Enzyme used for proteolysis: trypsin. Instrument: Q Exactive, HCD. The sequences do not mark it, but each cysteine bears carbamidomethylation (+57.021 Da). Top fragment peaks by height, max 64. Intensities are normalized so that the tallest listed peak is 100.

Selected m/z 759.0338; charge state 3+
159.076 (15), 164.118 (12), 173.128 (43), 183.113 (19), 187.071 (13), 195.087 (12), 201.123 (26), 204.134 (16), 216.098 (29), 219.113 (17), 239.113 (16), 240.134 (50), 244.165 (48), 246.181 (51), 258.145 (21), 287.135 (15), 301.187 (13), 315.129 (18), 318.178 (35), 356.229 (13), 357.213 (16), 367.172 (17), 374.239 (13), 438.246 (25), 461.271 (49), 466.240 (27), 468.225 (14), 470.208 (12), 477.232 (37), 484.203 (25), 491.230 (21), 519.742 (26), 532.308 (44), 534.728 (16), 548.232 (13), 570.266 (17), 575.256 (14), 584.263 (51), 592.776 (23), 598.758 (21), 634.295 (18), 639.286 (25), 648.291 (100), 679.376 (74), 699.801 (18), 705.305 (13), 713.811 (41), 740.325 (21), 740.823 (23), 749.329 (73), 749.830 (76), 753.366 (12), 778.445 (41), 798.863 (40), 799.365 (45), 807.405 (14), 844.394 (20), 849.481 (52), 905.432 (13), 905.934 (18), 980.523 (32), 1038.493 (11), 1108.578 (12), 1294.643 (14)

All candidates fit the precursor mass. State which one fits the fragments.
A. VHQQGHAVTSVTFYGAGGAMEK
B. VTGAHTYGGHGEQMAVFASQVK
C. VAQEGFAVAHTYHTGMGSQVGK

The answer is B, VTGAHTYGGHGEQMAVFASQVK.

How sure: confident
Marked peaks: internal TG (159.08), a2 (173.13), b2-H2O (183.11), internal GE (187.07), internal GH (195.09), b2 (201.12), internal SQ (216.10), internal FA (219.11), internal HT (239.11), b3-H2O (240.13), y2 (246.18), b3 (258.15), internal ASQ (287.14), internal GEQ (315.13), internal AVF (318.18), y3-H2O (356.23), y3-NH3 (357.21), internal TGAH (367.17), y3 (374.24), a5 (438.25), y4 (461.27), b5 (466.24), b10(2+) (491.23), b11(2+) (519.74), y5 (532.31), b12-H2O(2+) (575.26), b12(2+) (584.26), b13-H2O(2+) (639.29), b13(2+) (648.29), y6 (679.38), b14-NH3(2+) (705.31), b14(2+) (713.81), b15-H2O(2+) (740.33), b15-NH3(2+) (740.82), b15(2+) (749.33), b15(2+) isotope (749.83), precursor-NH3(3+) (753.37), y7 (778.45), b16(2+) (798.86), b16(2+) isotope (799.37), b9 (844.39), y8 (849.48), y17(2+) (905.43), y17(2+) isotope (905.93), y9 (980.52), y10 (1108.58), y12 (1294.64)